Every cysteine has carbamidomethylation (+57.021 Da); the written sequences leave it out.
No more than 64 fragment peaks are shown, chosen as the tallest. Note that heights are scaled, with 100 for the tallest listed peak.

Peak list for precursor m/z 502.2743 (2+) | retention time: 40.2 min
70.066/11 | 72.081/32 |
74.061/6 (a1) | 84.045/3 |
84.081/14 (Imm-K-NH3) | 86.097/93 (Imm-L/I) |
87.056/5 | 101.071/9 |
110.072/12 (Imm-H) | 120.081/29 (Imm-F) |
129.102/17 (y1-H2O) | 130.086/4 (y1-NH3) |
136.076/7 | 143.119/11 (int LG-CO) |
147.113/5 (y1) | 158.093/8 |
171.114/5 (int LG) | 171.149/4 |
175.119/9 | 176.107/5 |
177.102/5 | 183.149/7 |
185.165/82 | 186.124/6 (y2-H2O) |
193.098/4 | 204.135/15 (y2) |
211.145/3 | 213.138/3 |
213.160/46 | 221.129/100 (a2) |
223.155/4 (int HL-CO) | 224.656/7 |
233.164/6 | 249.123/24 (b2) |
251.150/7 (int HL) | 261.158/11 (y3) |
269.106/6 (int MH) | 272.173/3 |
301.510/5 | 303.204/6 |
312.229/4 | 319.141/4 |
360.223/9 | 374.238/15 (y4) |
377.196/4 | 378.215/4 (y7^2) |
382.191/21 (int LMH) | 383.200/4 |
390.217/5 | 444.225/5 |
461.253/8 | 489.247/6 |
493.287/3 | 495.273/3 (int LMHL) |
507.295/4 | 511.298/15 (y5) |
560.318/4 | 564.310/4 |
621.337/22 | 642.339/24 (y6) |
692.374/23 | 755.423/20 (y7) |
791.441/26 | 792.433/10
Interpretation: TFLMHLGGK
Probability correct: 99%
Runners-up: nothing close
PTMs: none
Molecular formula: C46H74N12O11S
Share of listed intensity explained: 53%
Bonds covered: 7 of 8
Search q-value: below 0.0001
From protein: NAD-dependent malic enzyme (OGH68_13455, A0ABY6I8T8)
Protein positions: 87-95
Taxon: Streptomyces peucetius
Order not shown by the fragments: T1-F2
Likely interfering peptide: IVVAGGFGVGK/2 at m/z 502.30, with b2 213.160 | y3 303.204 | b3 312.229 | y4 360.223 | y5 507.295 | y6 564.310 | y7 621.337 | y8 692.374 | y9 791.441

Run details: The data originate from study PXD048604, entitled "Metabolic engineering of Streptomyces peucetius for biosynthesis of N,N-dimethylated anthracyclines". The specimen is from Streptomyces peucetius subsp. caesius. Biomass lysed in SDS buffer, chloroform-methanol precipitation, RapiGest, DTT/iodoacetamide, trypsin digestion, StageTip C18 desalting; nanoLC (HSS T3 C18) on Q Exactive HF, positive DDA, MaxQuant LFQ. Proteolysis was carried out with trypsin. MS instrument: Q Exactive HF | fragmentation: HCD.